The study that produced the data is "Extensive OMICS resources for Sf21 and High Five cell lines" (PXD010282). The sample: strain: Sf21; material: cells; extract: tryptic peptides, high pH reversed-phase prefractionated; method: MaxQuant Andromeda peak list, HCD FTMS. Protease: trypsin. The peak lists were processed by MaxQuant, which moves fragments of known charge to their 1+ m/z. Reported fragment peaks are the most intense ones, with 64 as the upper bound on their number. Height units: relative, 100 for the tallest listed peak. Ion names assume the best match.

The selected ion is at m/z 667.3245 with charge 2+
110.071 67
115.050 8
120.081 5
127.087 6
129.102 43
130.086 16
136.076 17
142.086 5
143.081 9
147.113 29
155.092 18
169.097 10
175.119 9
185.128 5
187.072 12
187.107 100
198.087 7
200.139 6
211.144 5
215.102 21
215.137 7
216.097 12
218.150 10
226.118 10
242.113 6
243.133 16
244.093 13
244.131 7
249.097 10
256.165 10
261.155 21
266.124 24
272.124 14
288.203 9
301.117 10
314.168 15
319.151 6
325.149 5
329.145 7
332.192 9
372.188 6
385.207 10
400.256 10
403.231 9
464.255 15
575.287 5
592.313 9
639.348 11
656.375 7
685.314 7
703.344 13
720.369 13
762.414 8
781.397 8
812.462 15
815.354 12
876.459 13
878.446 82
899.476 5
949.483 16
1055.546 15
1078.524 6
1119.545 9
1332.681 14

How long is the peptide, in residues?
Number of residues: 13.

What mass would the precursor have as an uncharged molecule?
Take the m/z, subtract 1.00728, multiply what remains by 2, and you get 1332.634 Da.

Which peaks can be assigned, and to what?
y1 at 147.113; y4 at 464.255; y5 at 592.313; y6 at 720.369; y8 at 876.459; y11 at 1119.545; b2 at 215.102; b3 at 272.124; b4 at 329.145; y1-18 at 129.102; y1-17 at 130.086; y4-64 at 400.256; y5-17 at 575.287; y6-64 at 656.375; y6-17 at 703.344; y8-64 at 812.462; y11-64 at 1055.546; a2 at 187.107; a3 at 244.131; internal GGE at 244.093; internal GGEG at 301.117

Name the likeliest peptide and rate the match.
DVGGEGVQQGM(ox)LK
Assignment confidence: 99%
Not ruled out: none in contention

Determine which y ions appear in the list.
y1, y4, y5, y6, y8 and y11.

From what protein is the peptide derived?
SFRICE_007347 (SFRICE_007347, A0A2H1V364, Spodoptera frugiperda), residues 316 to 328; it is shared, with other genes numbering 2.

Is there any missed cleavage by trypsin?
Zero missed sites.

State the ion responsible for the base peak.
What appears at m/z 187.107 is a2, namely the first 2 residues (DV), charge 1+, minus CO.